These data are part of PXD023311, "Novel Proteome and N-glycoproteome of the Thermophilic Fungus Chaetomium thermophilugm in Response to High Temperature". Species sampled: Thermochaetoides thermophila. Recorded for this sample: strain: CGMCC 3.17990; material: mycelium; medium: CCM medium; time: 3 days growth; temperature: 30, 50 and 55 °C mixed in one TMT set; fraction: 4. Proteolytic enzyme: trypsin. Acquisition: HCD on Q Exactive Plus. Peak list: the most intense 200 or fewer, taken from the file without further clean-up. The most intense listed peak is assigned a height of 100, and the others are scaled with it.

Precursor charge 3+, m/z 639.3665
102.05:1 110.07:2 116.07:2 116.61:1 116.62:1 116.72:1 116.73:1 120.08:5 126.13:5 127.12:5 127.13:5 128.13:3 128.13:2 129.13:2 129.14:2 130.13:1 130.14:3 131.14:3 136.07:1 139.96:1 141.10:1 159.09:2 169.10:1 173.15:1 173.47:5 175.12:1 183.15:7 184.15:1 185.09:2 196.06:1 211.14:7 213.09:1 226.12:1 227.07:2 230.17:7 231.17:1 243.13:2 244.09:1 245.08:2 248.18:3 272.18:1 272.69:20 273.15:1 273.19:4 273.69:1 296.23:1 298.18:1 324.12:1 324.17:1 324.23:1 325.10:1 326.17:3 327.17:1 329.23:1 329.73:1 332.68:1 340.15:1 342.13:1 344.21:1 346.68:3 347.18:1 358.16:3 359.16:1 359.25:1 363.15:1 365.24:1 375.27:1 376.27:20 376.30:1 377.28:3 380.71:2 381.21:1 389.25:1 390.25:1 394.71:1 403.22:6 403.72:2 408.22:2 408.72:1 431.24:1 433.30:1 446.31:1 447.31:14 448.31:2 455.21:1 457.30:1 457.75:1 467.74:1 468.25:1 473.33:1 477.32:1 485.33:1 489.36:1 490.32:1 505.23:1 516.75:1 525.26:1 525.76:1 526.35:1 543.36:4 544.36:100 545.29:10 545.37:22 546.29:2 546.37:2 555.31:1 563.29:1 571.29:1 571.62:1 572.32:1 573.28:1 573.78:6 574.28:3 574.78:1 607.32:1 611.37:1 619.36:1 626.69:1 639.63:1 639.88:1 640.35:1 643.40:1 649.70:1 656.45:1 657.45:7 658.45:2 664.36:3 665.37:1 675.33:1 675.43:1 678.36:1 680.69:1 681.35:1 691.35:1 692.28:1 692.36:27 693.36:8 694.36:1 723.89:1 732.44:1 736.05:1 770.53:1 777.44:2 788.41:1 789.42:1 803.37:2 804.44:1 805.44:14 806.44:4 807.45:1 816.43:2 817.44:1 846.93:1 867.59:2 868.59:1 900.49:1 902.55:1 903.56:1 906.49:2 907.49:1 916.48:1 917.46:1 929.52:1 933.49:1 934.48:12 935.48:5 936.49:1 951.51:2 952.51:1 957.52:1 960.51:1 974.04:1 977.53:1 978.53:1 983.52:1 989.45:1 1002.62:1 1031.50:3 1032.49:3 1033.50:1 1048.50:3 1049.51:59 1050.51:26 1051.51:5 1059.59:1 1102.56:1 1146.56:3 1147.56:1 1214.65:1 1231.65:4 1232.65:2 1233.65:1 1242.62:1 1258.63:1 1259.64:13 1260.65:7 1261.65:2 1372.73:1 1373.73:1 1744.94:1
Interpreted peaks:
Imm-E 102.05
Imm-F 120.08
reporter 126.13
reporter 127.12
reporter 127.13
reporter 128.13
reporter 128.13
reporter 129.13
reporter 129.14
reporter 130.13
reporter 130.14
reporter 131.14
internal PA-28 141.10
internal PA 169.10
internal PL-28 183.15
internal PL-28+i 184.15
internal DP-28 185.09
internal PL 211.14
internal DP 213.09
internal ED-18 227.07
cleaved tag 230.17
cleaved tag+i 231.17
internal LE 243.13
internal ED 245.08
y3^2 272.69
y3^2+i 273.19
y3^2+2i 273.69
internal EDP-18 324.12
internal PLI 324.23
internal DPL 326.17
internal DPL+i 327.17
y4^2 329.23
y4^2+i 329.73
internal LED-18 340.15
internal EDP 342.13
b1 344.21
internal LED 358.16
internal LED+i 359.16
y1-17 359.25
y1 376.27
y1+i 377.28
b2 431.24
y2 447.31
y2+i 448.31
internal LEDP 455.21
internal FLED 505.23
y3-18 526.35
y3 544.36
b3 545.29
y3+i 545.37
b3+i 546.29
y3+2i 546.37
y4 657.45
y4+i 658.45
a4 664.36
a4+i 665.37
b4-17 675.33
b4 692.36
b4+i 693.36
b4+2i 694.36
y5 770.53
a5 777.44
b5-17 788.41
b5-17+i 789.42
b5 805.44
b5+i 806.44
b5+2i 807.45
y6 867.59
y6+i 868.59
a6 906.49
a6+i 907.49
b6-18 916.48
b6 934.48
b6+i 935.48
b6+2i 936.49
b7-18 1031.50
b7-17 1032.49
b7-17+i 1033.50
b7 1049.51
b7+i 1050.51
b7+2i 1051.51
b8 1146.56
b8+i 1147.56
a9 1231.65
a9+i 1232.65
a9+2i 1233.65
b9-17 1242.62
b9 1259.64
b9+i 1260.65
b9+2i 1261.65
b10 1372.73
b10+i 1373.73
Peptide matches:
#1 (+229.16)-NSNFLEDPLIPAK(+229.16), confident, 99%
Molecular formula: C82[13C]8H144N18[15N]2O25; Share of listed intensity explained: 83%; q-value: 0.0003; Protein: Endonuclease (CTHT_0069470, G0SHB9); Species: Chaetomium thermophilum; Measured neutral mass: 1915.078 Da